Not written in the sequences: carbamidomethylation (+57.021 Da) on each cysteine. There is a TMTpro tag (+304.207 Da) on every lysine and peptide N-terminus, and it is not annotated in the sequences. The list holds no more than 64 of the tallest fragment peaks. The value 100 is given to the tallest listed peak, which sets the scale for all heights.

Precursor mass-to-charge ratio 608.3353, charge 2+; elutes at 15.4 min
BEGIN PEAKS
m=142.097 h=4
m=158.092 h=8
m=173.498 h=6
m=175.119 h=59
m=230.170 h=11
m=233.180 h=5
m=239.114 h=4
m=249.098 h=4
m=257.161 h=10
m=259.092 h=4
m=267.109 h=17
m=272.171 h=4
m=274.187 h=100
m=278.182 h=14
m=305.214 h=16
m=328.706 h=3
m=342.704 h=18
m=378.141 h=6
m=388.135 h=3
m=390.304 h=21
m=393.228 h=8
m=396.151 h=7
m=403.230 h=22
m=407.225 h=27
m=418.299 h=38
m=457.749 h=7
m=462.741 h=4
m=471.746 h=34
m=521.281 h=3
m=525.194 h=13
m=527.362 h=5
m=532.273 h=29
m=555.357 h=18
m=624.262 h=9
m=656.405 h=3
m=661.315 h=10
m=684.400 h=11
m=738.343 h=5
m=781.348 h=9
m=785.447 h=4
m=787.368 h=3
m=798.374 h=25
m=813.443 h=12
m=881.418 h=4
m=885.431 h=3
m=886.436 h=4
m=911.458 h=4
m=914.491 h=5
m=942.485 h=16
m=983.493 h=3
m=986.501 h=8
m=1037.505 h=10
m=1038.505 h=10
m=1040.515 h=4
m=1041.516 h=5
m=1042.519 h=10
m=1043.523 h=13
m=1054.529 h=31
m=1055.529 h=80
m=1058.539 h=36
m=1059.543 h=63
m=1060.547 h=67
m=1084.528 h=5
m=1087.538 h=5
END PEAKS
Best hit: IHEEEVR, probability 98%
Modifications: only the fixed ones | Elemental formula: C46[13C]7H87N13[15N]2O17 | Theoretical neutral mass: 1214.6580 Da | Intensity explained: 54% | Backbone bonds with an ion: 6 of 6 | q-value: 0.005 | Precursor neutral mass: 1214.656 Da | Residues whose order the peaks leave open: none
Matched peaks: y1+ = 175.119, y2+ = 274.187, y3+ = 403.230, y4+ = 532.273, y5+ = 661.315, y6+ = 798.374, b1+ = 418.299, b2+ = 555.357, b3+ = 684.400, b4+ = 813.443, b4++ = 407.225, b5+ = 942.485, b5++ = 471.746, b6++ = 521.281, y1-NH3+ = 158.092, y2-NH3+ = 257.161, y6-NH3+ = 781.348, b5-H2O++ = 462.741, a1+ = 390.304, a2+ = 527.362, a3+ = 656.405, a4+ = 785.447, a5+ = 914.491, internal HE-CO = 239.114, internal HE-H2O = 249.098, internal EE = 259.092, internal HE = 267.109, internal HEE-H2O = 378.141, internal EEE = 388.135, internal HEE = 396.151, internal HEEE = 525.194, intact tag = 305.214

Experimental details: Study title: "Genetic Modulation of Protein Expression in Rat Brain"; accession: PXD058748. The sample was prepared from Rattus norvegicus. Recorded for this sample: material: whole brain. Proteolysis: trypsin. For these measurements the instrument was Orbitrap Fusion and fragmentation was done by HCD.